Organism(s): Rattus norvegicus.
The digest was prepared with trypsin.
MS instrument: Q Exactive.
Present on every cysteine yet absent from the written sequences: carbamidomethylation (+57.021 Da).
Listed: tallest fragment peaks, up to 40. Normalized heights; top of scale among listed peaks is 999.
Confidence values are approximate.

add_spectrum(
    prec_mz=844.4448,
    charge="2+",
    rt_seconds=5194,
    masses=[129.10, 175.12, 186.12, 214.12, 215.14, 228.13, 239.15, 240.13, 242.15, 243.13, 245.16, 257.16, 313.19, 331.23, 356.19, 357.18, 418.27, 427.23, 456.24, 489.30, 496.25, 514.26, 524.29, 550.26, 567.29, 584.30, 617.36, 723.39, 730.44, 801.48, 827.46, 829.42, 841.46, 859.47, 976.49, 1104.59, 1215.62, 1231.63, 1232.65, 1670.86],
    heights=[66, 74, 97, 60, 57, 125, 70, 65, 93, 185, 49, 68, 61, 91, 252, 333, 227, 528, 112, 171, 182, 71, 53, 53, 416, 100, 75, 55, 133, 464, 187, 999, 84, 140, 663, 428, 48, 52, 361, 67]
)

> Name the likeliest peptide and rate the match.
LENVQKFPSPEMIR
How sure: 0.99
Not ruled out: none

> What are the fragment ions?
y1+ 175.12
y7+ 829.42
y8+ 976.49
y9+ 1104.59
y10+ 1232.65
y12++ 723.39
b2+ 243.13
b3+ 357.18
b4+ 456.24
b5+ 584.30
b7+ 859.47
y10-NH3+ 1215.62
b7-H2O+ 841.46
a2+ 215.14
internal-NV-CO 186.12
internal-NV 214.12
internal-VQ 228.13
internal-QK 257.16

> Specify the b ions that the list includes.
b2, b3, b4, b5 and b7.

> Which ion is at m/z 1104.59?
The peak at m/z 1104.59 belongs to y9+, i.e. the last 9 residues (KFPSPEMIR), charge 1+.

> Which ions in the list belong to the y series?
y1, y7, y8, y9, y10 and y12.